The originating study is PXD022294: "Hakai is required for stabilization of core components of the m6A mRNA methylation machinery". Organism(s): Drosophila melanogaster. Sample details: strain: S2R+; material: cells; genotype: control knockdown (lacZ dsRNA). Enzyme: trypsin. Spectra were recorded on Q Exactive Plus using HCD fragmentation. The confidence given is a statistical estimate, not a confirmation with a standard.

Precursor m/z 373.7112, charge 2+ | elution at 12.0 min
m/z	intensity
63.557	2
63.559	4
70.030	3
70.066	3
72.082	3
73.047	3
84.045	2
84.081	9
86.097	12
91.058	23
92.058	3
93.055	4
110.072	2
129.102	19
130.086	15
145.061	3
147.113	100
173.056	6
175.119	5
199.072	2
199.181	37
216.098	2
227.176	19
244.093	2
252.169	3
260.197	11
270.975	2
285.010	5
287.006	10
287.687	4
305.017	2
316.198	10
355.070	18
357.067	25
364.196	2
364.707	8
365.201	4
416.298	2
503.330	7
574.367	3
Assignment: DGASIRK
How sure: 0.35
Other candidates: DGSAIRK (prob. 0.35)
Fragment ions (top candidate): 147.11 y1 +K, 416.30 y3 +IR, 503.33 y4 +S, 252.17 y4 2+, 574.37 y5 +A, 287.69 y5 2+, 316.20 y6 2+ +G, 173.06 b2 +DG, 244.09 b3 +A, 129.10 y1-H2O, 130.09 y1-NH3, 145.06 a2, 216.10 a3, 364.71 precursor-H2O 2+, 365.20 precursor-NH3 2+, 84.08 imm. K-NH3, 86.10 imm. L/I